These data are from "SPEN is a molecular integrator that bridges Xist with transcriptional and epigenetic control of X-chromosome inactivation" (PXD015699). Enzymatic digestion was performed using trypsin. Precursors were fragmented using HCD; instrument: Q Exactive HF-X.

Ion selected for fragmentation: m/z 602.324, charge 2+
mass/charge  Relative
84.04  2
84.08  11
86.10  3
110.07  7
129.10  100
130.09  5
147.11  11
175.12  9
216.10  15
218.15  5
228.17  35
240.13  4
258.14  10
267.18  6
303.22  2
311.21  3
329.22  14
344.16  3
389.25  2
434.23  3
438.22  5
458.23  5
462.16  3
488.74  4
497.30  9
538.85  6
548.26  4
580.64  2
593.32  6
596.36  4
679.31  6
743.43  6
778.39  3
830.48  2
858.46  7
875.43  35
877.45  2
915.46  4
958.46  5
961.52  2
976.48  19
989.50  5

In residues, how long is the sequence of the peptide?
Length: 11 residues.

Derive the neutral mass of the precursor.
Multiplying (m/z − 1.00728) by 2 gives a neutral mass of 1202.633 Da.

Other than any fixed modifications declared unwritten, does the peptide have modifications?
None to report.

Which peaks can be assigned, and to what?
147.11 (y1 +K), 218.15 (y2 +A), 434.23 (y4 +SE), 548.26 (y5 +N), 679.31 (y6 +M), 875.43 (y8 +PV), 438.22 (y8^2), 976.48 (y9 +T), 488.74 (y9^2), 228.17 (b2 +VK), 329.22 (b3 +T), 129.10 (y1-18), 130.09 (y1-17), 958.46 (y9-18), 311.21 (b3-18), 593.32 (p-18^2), 84.04 (imm E-18), 84.08 (imm K-17)

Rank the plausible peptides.
* VKTPVMNSEAK	0.99

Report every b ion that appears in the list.
b2 and b3.

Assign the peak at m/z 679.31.
The peak at m/z 679.31 belongs to y6, i.e. the last 6 residues (MNSEAK), charge 1+.